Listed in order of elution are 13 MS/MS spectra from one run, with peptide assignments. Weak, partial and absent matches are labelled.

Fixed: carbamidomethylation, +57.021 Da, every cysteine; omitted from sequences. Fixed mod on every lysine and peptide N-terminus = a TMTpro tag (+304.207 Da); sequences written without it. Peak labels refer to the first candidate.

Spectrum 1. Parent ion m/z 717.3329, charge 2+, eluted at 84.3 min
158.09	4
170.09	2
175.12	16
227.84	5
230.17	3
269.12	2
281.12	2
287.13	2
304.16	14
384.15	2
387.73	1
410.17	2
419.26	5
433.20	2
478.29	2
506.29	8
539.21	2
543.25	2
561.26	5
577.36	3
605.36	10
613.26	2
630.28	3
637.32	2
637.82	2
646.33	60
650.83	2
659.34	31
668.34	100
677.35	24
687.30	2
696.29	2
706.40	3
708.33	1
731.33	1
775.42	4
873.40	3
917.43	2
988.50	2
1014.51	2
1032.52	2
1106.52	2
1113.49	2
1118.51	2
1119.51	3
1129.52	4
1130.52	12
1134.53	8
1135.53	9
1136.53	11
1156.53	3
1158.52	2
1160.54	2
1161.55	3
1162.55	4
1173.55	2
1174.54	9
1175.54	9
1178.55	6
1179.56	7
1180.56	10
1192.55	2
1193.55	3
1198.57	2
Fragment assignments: y1-NH3 = 158.09, y1 = 175.12, y2-NH3 = 287.13, y2 = 304.16, b1 = 419.26, y3 = 433.20, a2 = 478.29, b2 = 506.29, y4-H2O = 543.25, y4 = 561.26, a3 = 577.36, b3 = 605.36, y5-H3PO4 = 630.28, prec-H3PO4++ = 668.34, b4 = 706.40, prec-H2O++ = 708.33, y6-H3PO4 = 731.33, b5-H3PO4 = 775.42, b5 = 873.40, y8-H3PO4 = 917.43, b7-H3PO4 = 1032.52
Rank 1: NSVTS(ph)QEER - 98%
Formula: C48[13C]7H94N15[15N]2O25P
Matched intensity: 42%
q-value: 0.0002
Protein: Zinc finger protein 423 (ZNF423, Q2M1K9)
Protein's organism: Homo sapiens
Precursor neutral mass: 1432.651 Da
Order not shown by the fragments: none

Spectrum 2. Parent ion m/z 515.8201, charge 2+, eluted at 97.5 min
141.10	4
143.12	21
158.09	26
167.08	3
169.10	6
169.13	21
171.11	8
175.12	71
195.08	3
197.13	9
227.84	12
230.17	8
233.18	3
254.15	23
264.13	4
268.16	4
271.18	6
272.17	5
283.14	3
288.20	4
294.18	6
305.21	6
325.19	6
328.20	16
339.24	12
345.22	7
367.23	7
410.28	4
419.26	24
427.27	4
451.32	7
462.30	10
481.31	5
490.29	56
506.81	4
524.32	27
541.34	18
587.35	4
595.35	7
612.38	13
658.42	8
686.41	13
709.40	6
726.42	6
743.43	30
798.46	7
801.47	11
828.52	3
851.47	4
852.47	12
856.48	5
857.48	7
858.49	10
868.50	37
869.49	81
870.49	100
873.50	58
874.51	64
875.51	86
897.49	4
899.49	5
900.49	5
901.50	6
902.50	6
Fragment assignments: y1-NH3 = 158.09, y1 = 175.12, internal PVG = 254.15, internal APV = 268.16, y5++ = 271.18, y2 = 288.20, cleaved tag = 305.21, internal APVG = 325.19, y3-NH3 = 328.20, y3 = 345.22, internal PVGI = 367.23, b1 = 419.26, y4-NH3 = 427.27, a2 = 462.30, b2 = 490.29, prec-H2O++ = 506.81, y5-NH3 = 524.32, y5 = 541.34, b3 = 587.35, y6-NH3 = 595.35, y6 = 612.38, a4 = 658.42, b4 = 686.41, b5 = 743.43
Rank 1: NAPVGIR - 99%
Formula: C39[13C]7H80N12[15N]2O12
Matched intensity: 37%
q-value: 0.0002
Protein: Mitochondrial import inner membrane translocase subunit Tim17-B (TIMM17B, O60830)
Protein's organism: Homo sapiens
Precursor neutral mass: 1029.626 Da
Order not shown by the fragments: none

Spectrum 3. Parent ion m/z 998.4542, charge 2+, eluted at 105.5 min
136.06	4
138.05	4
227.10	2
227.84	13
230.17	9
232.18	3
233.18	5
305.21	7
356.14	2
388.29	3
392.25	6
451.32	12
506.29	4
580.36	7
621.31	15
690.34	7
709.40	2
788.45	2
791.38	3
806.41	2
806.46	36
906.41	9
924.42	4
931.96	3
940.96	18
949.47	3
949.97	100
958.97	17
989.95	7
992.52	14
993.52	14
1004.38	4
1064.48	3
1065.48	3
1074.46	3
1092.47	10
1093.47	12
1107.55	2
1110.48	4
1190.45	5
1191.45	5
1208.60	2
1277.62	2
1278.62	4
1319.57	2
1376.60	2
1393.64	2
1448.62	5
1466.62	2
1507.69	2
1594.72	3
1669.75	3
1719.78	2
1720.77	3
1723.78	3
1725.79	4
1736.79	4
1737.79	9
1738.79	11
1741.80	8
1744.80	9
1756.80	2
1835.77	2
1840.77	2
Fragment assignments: cleaved tag = 305.21, internal EPE = 356.14, b1 = 392.25, y1 = 451.32, b2 = 506.29, y2 = 580.36, b3 = 621.31, b4-H3PO4 = 690.34, y3 = 709.40, y4-H2O = 788.45, b5-H3PO4 = 791.38, y4 = 806.46, b6-H3PO4 = 906.41, prec-H3PO4++ = 949.47, y6 = 992.52, y6 iso1 = 993.52, b6 = 1004.38, b8-H3PO4 = 1092.47, b8-H3PO4 iso1 = 1093.47, y7 = 1107.55, b8 = 1190.45, b8 iso1 = 1191.45, y8 = 1208.60, y9-H3PO4 = 1277.62
Rank 1: SNDS(ph)TDGEPEEK - 98%
Formula: C66[13C]14H129N16[15N]4O36P
Matched intensity: 39%
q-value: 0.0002
Protein: TATA-binding protein-associated factor 172 (BTAF1, O14981)
Protein's organism: Homo sapiens
Precursor neutral mass: 1994.894 Da
Order not shown by the fragments: G7-E8

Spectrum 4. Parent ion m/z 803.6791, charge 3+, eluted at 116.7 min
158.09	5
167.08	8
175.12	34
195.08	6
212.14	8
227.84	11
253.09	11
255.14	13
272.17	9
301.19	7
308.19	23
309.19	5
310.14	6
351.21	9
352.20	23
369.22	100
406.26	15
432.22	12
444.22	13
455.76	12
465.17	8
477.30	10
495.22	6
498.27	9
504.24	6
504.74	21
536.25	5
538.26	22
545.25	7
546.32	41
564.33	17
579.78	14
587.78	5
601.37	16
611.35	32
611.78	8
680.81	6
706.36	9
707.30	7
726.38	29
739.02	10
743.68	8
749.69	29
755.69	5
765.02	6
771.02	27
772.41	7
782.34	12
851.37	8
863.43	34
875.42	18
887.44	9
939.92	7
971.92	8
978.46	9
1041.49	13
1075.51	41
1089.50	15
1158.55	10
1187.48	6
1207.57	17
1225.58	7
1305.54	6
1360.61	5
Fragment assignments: y1-NH3 = 158.09, y1 = 175.12, internal DH = 253.09, y2-NH3 = 255.14, y2 = 272.17, y3-H2O = 351.21, y3-NH3 = 352.20, y3 = 369.22, b1 = 406.26, y7++ = 432.22, internal PDHD = 465.17, b2 = 477.30, internal HDLE = 495.22, y4 = 498.27, y9++ = 538.26, b3-H3PO4 = 546.32, y10-CH4SO++ = 579.78, y5 = 611.35, y10++ = 611.78, internal PDHDLE = 707.30, y6 = 726.38, prec-H3PO4+++ = 771.02, b5-H3PO4 = 772.41, prec-CH4SO+++ = 782.34, y7 = 863.43, b6-H3PO4 = 887.44, b15-H3PO4++ = 971.92, y8 = 978.46, y9 = 1075.51, b8-H3PO4 = 1089.50, y10-CH4SO = 1158.55, b8 = 1187.48, y12-CH4SO = 1360.61
Rank 1: TAS(ph)PEDSDM(ox)PDHDLEPPR - 95%
Formula: C90[13C]7H151N24[15N]2O41PS
Matched intensity: 65%
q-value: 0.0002
Protein: E3 ubiquitin-protein ligase UBR5 (UBR5, O95071)
Protein's organism: Homo sapiens
Precursor neutral mass: 2408.015 Da
Order not shown by the fragments: S3-D8

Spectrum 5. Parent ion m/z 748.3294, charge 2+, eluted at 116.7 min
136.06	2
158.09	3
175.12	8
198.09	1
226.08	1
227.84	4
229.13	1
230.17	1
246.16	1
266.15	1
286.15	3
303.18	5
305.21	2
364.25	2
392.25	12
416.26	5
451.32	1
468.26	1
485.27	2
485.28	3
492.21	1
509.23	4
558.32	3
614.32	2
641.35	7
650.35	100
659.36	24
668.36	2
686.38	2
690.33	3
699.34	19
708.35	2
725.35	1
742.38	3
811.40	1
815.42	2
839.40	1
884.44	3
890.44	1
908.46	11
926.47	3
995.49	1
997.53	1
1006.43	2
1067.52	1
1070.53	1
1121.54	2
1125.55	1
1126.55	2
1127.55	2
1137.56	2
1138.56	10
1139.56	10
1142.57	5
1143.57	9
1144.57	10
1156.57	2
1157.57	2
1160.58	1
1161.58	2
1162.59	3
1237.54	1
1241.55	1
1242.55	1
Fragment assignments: y1-NH3 = 158.09, y1 = 175.12, y2-NH3 = 229.13, y2 = 246.16, y3-NH3 = 286.15, y3 = 303.18, cleaved tag = 305.21, a1 = 364.25, b1 = 392.25, y4 = 416.26, y5-H3PO4 = 485.28, b3-H3PO4 = 558.32, y6-H3PO4 = 614.32, b4-H3PO4 = 686.38, prec-H3PO4++ = 699.34, y7-H3PO4 = 742.38, b5-H3PO4 = 815.42, y9-H3PO4 = 1006.43
Rank 1: SPS(ph)QES(ph)IGAR - 75%; S(ph)PSQES(ph)IGAR - 25%
The fragments leave the site open.
Protein: Caskin-2 (CASKIN2, Q8WXE0)
Protein's organism: Homo sapiens
Precursor neutral mass: 1494.644 Da

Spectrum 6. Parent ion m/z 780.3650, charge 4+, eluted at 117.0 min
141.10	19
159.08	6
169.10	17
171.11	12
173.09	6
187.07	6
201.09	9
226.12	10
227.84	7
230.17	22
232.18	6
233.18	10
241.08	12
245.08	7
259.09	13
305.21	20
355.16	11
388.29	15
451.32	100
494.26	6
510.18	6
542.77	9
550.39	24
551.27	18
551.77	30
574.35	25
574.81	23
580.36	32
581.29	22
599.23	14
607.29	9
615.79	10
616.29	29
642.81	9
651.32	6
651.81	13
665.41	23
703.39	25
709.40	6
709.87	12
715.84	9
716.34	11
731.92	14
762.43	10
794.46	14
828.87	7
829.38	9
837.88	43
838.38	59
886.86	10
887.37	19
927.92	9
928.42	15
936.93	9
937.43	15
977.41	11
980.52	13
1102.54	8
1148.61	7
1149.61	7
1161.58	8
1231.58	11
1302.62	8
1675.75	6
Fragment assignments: internal PAG = 226.12, cleaved tag = 305.21, internal PAGE = 355.16, y1 = 451.32, y2 = 550.39, y8++ = 574.81, b8++ = 581.29, internal PAGEED = 599.23, b10-H3PO4++ = 651.32, y3 = 665.41, b11-H3PO4++ = 715.84, b11-H3PO4++ iso1 = 716.34, y4 = 794.46, b13-H3PO4++ = 837.88, b13-H3PO4++ iso1 = 838.38, b13++ = 886.86, b13++ iso1 = 887.37, b15-H3PO4++ = 936.93, b15-H3PO4++ iso1 = 937.43, b15-NH3++ = 977.41, y6 = 980.52, y8 = 1148.61, y8 iso1 = 1149.61, b8 = 1161.58
Rank 1: ARQEEGADAS(ph)EEDPTPAGEEDVK - 90%
Formula: C113[13C]14H203N30[15N]4O54P
Matched intensity: 49%
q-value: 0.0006
Protein: Glutamate-rich protein 1 (ERICH1, Q86X53)
Protein's organism: Homo sapiens
Precursor neutral mass: 3117.431 Da
Order not shown by the fragments: A1-D8, A9-D13, P14-T15, P16-A17, G18-E19

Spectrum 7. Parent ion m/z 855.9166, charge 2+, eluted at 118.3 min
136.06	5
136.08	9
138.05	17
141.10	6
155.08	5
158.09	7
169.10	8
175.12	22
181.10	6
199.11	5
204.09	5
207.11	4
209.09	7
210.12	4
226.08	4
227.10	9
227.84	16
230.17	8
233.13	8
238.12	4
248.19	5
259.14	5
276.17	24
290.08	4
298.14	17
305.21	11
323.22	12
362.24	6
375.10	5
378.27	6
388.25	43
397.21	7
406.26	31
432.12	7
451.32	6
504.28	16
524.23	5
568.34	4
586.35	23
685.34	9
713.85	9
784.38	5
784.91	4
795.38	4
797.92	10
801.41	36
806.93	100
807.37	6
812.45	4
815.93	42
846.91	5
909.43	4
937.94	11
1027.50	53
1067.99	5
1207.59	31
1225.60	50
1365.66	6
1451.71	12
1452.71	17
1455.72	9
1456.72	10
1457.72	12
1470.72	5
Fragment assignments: internal PA-CO = 141.10, y1-NH3 = 158.09, internal PA = 169.10, y1 = 175.12, internal PT-H2O = 181.10, internal PT = 199.11, internal PE-H2O = 209.09, internal PE = 227.10, y2-NH3 = 259.14, y2 = 276.17, internal EPA = 298.14, cleaved tag = 305.21, internal PAEV = 397.21, y4 = 504.28, internal PEPAE = 524.23, b3-H3PO4 = 586.35, y7-NH3 = 784.38, y7 = 801.41, prec-H3PO4++ = 806.93, b5-H3PO4 = 812.45, prec-H2O++ = 846.91, y9 = 1027.50, y11-H2O = 1207.59, y11 = 1225.60
Rank 1: T(ph)PTPEPAEVETR - 55%; TPT(ph)PEPAEVETR - 45%
The fragments leave the site open.
Protein: Nuclear receptor-binding protein (NRBP1, Q9UHY1)
Protein's organism: Homo sapiens
Precursor neutral mass: 1709.819 Da

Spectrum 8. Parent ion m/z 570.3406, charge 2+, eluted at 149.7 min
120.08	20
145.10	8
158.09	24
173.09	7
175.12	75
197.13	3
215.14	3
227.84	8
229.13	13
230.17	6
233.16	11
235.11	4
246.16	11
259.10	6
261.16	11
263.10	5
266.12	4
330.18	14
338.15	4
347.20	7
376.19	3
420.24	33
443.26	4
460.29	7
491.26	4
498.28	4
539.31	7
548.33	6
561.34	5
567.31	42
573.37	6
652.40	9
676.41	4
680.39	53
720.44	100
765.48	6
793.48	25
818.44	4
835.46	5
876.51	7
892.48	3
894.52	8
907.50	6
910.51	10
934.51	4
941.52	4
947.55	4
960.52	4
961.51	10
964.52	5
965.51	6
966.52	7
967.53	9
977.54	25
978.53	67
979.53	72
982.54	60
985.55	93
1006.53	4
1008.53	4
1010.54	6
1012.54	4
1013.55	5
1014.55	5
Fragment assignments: F immonium = 120.08, internal TA-CO = 145.10, y1-NH3 = 158.09, internal TA = 173.09, y1 = 175.12, internal LT-H2O = 197.13, internal LT = 215.14, y2-NH3 = 229.13, internal FL-CO = 233.16, y2 = 246.16, internal FL = 261.16, y3-NH3 = 330.18, y3 = 347.20, b1 = 420.24, y4-NH3 = 443.26, y4 = 460.29, a2 = 539.31, prec-H2O++ = 561.34, b2 = 567.31, y5 = 573.37, a3 = 652.40, b3 = 680.39, y6 = 720.44, a4 = 765.48, b4 = 793.48, b5-H2O = 876.51, b5 = 894.52, b6-H2O = 947.55
Rank 1: DFLLTAR - 99%
Formula: C46[13C]7H87N11[15N]2O14
Matched intensity: 52%
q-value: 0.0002
Protein: Large ribosomal subunit protein eL38 (RPL38, P63173)
Protein's organism: Homo sapiens
Precursor neutral mass: 1138.667 Da
Order not shown by the fragments: none

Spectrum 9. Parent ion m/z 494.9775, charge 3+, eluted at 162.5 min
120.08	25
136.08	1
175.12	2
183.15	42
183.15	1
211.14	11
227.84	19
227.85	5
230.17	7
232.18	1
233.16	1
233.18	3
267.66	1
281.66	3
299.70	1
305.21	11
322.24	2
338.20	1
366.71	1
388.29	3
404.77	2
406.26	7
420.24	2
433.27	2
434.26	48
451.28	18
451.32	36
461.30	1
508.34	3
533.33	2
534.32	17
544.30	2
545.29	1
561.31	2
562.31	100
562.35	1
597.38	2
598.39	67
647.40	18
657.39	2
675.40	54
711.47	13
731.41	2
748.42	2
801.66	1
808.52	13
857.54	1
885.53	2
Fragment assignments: F immonium = 120.08, internal LP-CO = 183.15, internal LP = 211.14, y2++ = 299.70, cleaved tag = 305.21, y4++ = 404.77, a1 = 406.26, b1 = 434.26, y1 = 451.32, y5++ = 461.30, a2 = 534.32, b2-H2O = 544.30, b2-NH3 = 545.29, b2 = 562.31, y2 = 598.39, a3 = 647.40, b3-H2O = 657.39, b3 = 675.40, y3 = 711.47, y4 = 808.52, a5 = 857.54, b5 = 885.53
Rank 1: EQLPIFK - 99%
Formula: C58[13C]14H117N11[15N]4O17
Matched intensity: 84%
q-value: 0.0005
Protein: Transcription factor A, mitochondrial (TFAM, Q00059)
Protein's organism: Homo sapiens
Precursor neutral mass: 1481.911 Da
Order not shown by the fragments: none

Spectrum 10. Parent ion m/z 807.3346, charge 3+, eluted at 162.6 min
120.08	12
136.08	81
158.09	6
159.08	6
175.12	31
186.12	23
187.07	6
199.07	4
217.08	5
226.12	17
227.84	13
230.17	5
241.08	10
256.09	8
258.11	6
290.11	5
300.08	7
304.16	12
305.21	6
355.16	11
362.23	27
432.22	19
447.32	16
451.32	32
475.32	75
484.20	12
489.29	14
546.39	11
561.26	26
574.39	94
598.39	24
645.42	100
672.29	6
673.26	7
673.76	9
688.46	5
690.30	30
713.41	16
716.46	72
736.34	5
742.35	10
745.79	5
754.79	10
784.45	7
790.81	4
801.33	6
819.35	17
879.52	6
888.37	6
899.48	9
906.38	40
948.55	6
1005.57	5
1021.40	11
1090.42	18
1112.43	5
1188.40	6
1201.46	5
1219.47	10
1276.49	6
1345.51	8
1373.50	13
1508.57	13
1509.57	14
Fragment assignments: Y immonium = 136.08, y1-NH3 = 158.09, internal GE-CO = 159.08, y1 = 175.12, internal GE = 187.07, internal SE-H2O = 199.07, internal SE = 217.08, internal EQ = 258.11, y2 = 304.16, cleaved tag = 305.21, b1 = 362.23, y3 = 432.22, a2 = 447.32, b2 = 475.32, a3 = 546.39, y4 = 561.26, b3 = 574.39, b4 = 645.42, y5-H2O = 672.29, a5 = 688.46, y5 = 690.30, b5 = 716.46, prec-H2O+++ = 801.33, y6 = 819.35, b6 = 879.52, y7-H2O = 888.37, y7 = 906.38, b7-H3PO4 = 948.55, b8-H3PO4 = 1005.57, y8 = 1021.40, y9-H3PO4 = 1090.42, y9 = 1188.40, y10-H3PO4 = 1219.47, y11-H3PO4 = 1276.49
Rank 1: GLVAAYS(ph)GES(ph)DSEEEQER - 99%
Formula: C87[13C]7H149N23[15N]2O45P2
Matched intensity: 70%
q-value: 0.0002
Protein: RNA-binding protein 10 (RBM10, P98175)
Protein's organism: Homo sapiens
Precursor neutral mass: 2418.982 Da
Order not shown by the fragments: S7-E9

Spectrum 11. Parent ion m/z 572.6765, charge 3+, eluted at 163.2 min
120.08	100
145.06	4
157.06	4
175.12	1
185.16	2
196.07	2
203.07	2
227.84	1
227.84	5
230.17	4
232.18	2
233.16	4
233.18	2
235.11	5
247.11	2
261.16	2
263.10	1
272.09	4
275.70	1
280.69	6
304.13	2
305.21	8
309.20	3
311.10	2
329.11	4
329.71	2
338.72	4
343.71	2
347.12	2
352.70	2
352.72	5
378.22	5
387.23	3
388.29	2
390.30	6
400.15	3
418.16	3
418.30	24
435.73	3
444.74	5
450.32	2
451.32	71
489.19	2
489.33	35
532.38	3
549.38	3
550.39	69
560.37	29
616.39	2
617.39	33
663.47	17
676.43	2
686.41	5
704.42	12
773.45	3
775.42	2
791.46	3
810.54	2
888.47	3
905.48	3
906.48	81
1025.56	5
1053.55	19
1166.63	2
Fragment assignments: F immonium = 120.08, internal GS = 145.06, internal SD = 203.07, internal FL-CO = 233.16, internal DF-CO = 235.11, internal FL = 261.16, internal DF = 263.10, y2++ = 275.70, cleaved tag = 305.21, internal GSSD = 347.12, a1 = 390.30, b1 = 418.30, y1 = 451.32, b2 = 489.33, a3 = 532.38, y2 = 550.39, b3 = 560.37, b4 = 617.39, y3 = 663.47, a5 = 676.43, b5-H2O = 686.41, b5 = 704.42, b6-H2O = 773.45, b6 = 791.46, y4 = 810.54, b7-H2O = 888.47, b7 = 906.48, a8 = 1025.56, b8 = 1053.55, b9 = 1166.63
Rank 1: IAAGSSDFLVK - 99%
Formula: C66[13C]14H132N14[15N]4O22
Matched intensity: 85%
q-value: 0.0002
Protein: WD repeat and HMG-box DNA-binding protein 1 (WDHD1, O75717)
Protein's organism: Homo sapiens
Precursor neutral mass: 1715.008 Da
Order not shown by the fragments: none

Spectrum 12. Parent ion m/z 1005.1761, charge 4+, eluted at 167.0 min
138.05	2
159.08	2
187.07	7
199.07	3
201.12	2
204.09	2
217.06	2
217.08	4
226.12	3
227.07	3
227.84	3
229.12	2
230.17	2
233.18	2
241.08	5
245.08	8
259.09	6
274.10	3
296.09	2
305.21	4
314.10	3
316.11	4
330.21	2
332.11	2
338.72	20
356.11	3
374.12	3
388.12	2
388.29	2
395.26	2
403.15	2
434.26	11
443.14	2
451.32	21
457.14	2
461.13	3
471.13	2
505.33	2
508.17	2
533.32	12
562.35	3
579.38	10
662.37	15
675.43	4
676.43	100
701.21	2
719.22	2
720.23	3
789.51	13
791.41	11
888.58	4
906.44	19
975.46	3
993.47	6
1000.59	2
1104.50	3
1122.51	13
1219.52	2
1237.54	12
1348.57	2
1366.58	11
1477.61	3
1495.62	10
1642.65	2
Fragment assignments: internal GE-CO = 159.08, internal GE = 187.07, internal SE-H2O = 199.07, internal VE-CO = 201.12, internal SE = 217.08, internal PQ = 226.12, internal ED-H2O = 227.07, internal VE = 229.12, internal EE-H2O = 241.08, internal ED = 245.08, internal EE = 259.09, internal SGE = 274.10, cleaved tag = 305.21, internal EDS-H2O = 314.10, internal GEE = 316.11, y3-NH3++ = 330.21, internal EDS = 332.11, y3++ = 338.72, internal EED-H2O = 356.11, internal EED = 374.12, y4++ = 395.26, internal SGEE = 403.15, b1 = 434.26, y1 = 451.32, a2 = 505.33, b2 = 533.32, y2-NH3 = 562.35, y2 = 579.38, b3 = 662.37, y3 = 676.43, y4 = 789.51, b4 = 791.41, y5 = 888.58, b5 = 906.44, b6-H2O = 975.46, b6 = 993.47, b7-H2O = 1104.50, b7 = 1122.51, b8-H2O = 1219.52, b8 = 1237.54, b9-H2O = 1348.57, b9 = 1366.58, b10-H2O = 1477.61, b10 = 1495.62, b11 = 1642.65
Rank 1: EVEEDSEDEEM(ox)S(ph)EDEEDDSSGEEVVIPQK - 35%; EVEEDSEDEEM(ox)SEDEEDDS(ph)SGEEVVIPQK - 35%; EVEEDSEDEEM(ox)SEDEEDDSS(ph)GEEVVIPQK - 30%
The fragments leave the site open.
Protein: Nucleolin (NCL, P19338)
Protein's organism: Homo sapiens
Precursor neutral mass: 4016.675 Da

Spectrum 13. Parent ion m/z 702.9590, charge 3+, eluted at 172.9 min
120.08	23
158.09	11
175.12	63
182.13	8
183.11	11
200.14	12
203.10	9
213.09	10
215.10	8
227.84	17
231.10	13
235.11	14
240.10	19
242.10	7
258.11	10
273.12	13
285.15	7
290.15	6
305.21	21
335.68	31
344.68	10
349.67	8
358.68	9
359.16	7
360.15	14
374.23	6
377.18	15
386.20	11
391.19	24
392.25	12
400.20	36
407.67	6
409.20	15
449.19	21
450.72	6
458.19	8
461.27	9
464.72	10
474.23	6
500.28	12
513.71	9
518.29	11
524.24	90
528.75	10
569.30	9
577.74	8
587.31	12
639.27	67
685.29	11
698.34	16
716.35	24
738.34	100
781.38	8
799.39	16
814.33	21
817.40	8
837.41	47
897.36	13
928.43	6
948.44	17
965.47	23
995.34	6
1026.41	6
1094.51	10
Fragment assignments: F immonium = 120.08, y1-NH3 = 158.09, y1 = 175.12, internal ET-CO = 203.10, internal ET-H2O = 213.09, internal VD = 215.10, internal ET = 231.10, internal FS = 235.11, internal EQ-H2O = 240.10, internal EQ = 258.11, y2-NH3 = 273.12, y2 = 290.15, cleaved tag = 305.21, internal TEQ = 359.16, y3-NH3 = 360.15, y3 = 377.18, b1 = 392.25, b2-H3PO4 = 461.27, y8-H2O++ = 474.23, b3-H3PO4 = 518.29, y4 = 524.24, y5 = 639.27, b4-H3PO4 = 685.29, y6 = 738.34, b5-H3PO4 = 814.33, y7 = 837.41, y8-NH3 = 948.44, y8 = 965.47, b6-H2O = 995.34, y9 = 1094.51
Rank 1: SS(ph)GS(ph)ETEQVVDFSDR - 95%
Formula: C74[13C]7H130N20[15N]2O39P2
Matched intensity: 62%
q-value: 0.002
Protein: Histone acetyltransferase KAT7 (KAT7, O95251)
Protein's organism: Homo sapiens
Precursor neutral mass: 2105.855 Da
Order not shown by the fragments: S2-T6

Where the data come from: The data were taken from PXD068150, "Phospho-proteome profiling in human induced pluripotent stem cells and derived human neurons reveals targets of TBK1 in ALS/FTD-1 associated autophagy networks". The biological source of the sample is Homo sapiens. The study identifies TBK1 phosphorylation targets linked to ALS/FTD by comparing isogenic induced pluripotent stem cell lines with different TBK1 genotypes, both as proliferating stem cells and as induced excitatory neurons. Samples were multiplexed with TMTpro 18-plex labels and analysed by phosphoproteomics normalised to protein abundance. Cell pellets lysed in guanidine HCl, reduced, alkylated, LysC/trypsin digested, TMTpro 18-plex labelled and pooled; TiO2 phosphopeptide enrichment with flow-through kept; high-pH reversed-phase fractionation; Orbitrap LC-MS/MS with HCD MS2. Sample conditions: method: TMTpro 18-plex, Orbitrap HCD MS2. The proteins were cleaved with trypsin. Fragmentation was done with HCD.